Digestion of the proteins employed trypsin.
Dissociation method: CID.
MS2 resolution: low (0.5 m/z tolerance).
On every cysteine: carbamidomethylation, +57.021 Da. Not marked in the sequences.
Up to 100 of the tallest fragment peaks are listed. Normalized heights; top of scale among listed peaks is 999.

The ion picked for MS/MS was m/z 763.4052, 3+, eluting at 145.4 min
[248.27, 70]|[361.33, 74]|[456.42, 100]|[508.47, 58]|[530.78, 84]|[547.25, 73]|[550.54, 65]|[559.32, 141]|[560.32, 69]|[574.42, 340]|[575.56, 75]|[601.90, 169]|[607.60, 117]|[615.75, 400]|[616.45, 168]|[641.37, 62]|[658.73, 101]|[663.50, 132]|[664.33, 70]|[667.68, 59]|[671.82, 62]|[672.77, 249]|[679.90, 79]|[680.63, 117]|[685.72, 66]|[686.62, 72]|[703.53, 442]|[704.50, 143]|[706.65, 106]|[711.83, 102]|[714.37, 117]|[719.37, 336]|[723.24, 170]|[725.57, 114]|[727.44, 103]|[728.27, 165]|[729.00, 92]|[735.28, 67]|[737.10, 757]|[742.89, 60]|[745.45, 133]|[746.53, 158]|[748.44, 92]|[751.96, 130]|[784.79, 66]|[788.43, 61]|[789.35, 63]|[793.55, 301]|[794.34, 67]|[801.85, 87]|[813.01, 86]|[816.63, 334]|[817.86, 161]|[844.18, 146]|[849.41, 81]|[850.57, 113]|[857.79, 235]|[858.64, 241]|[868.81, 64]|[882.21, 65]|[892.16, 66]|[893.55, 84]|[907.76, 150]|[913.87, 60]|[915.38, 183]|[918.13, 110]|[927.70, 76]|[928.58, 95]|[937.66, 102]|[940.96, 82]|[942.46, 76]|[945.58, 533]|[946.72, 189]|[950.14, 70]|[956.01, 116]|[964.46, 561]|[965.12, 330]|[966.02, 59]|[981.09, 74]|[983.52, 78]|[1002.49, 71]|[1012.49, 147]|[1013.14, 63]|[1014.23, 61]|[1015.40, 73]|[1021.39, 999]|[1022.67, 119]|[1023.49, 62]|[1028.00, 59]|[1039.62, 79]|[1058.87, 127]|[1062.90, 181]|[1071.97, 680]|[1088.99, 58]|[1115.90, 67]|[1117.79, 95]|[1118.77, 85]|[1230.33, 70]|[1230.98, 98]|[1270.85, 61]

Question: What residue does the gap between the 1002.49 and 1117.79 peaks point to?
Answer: Observed difference: 115.30. Matching residue: aspartate (D). Residue mass: 115.03.

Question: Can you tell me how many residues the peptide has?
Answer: Residue count: 20.

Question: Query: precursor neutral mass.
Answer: Computed: 2287.194 Da. Method: (m/z − 1.00728) × 3.

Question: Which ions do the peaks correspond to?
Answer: 248.27 = y2, 361.33 = y3, 547.25 = b5, 559.32 = b10^2, 574.42 = y5, 575.56 = y5 M+1, 615.75 = b11^2, 663.50 = b12-H2O^2, 672.77 = b12^2, 703.53 = y6, 704.50 = y6 M+1, 737.10 = b13^2, 793.55 = b14^2, 816.63 = y7, 915.38 = b16^2, 928.58 = y8-NH3, 945.58 = y8, 946.72 = y8 M+1, 964.46 = b17^2, 1002.49 = b9, 1021.39 = b18^2, 1058.87 = y9, 1071.97 = b19^2, 1117.79 = b10, 1118.77 = b10 M+1

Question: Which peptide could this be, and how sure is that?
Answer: DPGNYKDVIDILELENVITK
Certainty: 99%
Lower-ranked matches: -

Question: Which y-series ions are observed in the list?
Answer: y2, y3, y5, y6, y7, y8 and y9.

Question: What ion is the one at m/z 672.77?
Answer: The annotation at m/z 672.77 is b12^2, which stands for the first 12 residues (DPGNYKDVIDIL), charge 2+.

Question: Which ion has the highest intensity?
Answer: m/z 1021.39 is due to b18^2, that is, the first 18 residues (DPGNYKDVIDILELENVI), charge 2+.